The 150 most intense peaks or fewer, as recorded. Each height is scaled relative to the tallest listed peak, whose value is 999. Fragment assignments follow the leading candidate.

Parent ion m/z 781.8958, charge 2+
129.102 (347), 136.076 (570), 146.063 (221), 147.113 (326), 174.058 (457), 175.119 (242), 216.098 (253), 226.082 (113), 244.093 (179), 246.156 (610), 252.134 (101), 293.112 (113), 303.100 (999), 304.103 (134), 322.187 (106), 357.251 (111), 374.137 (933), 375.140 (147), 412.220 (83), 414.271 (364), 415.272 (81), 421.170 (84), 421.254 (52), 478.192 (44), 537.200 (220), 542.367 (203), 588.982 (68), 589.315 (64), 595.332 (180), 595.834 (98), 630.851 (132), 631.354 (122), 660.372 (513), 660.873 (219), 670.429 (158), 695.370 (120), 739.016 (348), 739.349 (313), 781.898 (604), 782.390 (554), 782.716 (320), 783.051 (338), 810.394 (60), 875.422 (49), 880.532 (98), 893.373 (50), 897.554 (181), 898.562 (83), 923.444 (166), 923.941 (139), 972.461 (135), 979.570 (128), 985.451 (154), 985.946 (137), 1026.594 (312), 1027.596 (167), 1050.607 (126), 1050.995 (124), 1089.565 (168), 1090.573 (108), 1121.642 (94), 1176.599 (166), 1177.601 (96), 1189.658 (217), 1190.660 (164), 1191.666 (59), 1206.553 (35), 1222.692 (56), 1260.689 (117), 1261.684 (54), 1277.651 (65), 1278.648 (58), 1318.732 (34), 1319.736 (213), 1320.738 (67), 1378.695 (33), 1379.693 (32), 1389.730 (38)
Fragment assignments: 147.113 = y1 +K, 357.251 = y3 +PL, 414.271 = y4 +G, 542.367 = y5 +K, 670.429 = y6 +Q, 897.554 = y8 +QV, 1026.594 = y9 +E, 1189.658 = y10 +Y, 595.332 = y10²⁺, 1260.689 = y11 +A, 630.851 = y11²⁺, 1389.730 = y12 +E, 695.370 = y12²⁺, 174.058 = b1 +[+42.0106]-M, 303.100 = b2 +E, 374.137 = b3 +A, 537.200 = b4 +Y, 893.373 = b7 +EQV, 1206.553 = b10 +QKG, 129.102 = y1-H2O, 880.532 = y8-NH3, 146.063 = a1, 781.898 = precursor²⁺, 293.112 = int YE, 421.170 = int YEQ, 136.076 = immonium Y, 304.103 = b2 13C, 375.140 = b3 13C, 415.272 = y4 13C, 595.834 = y10²⁺ 13C, 631.354 = y11²⁺ 13C, 898.562 = y8 13C, 1027.596 = y9 13C, 1190.660 = y10 13C, 1191.666 = y10 13C2, 1261.684 = y11 13C
Peptide matches:
- [+42.0106]-MEAYEQVQKGPLK (confidence 99%)
Mods: acetylation on the N-terminus; Chemical formula: C69H111N17O22S; Calculated mass: 1561.7810 Da; Precursor error: -2.5 ppm; Bond coverage: 10 of 12; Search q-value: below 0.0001; Protein's organism: Mus musculus; Neutral mass: 1561.777 Da

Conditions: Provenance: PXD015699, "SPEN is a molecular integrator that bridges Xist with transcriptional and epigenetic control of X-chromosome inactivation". This one is from Mus musculus. Sample details: material: nuclear extract; extract: GFP-trap immunoprecipitate. Proteins were digested with trypsin. The mass spectrometer used was Q Exactive HF-X, with HCD as the fragmentation method.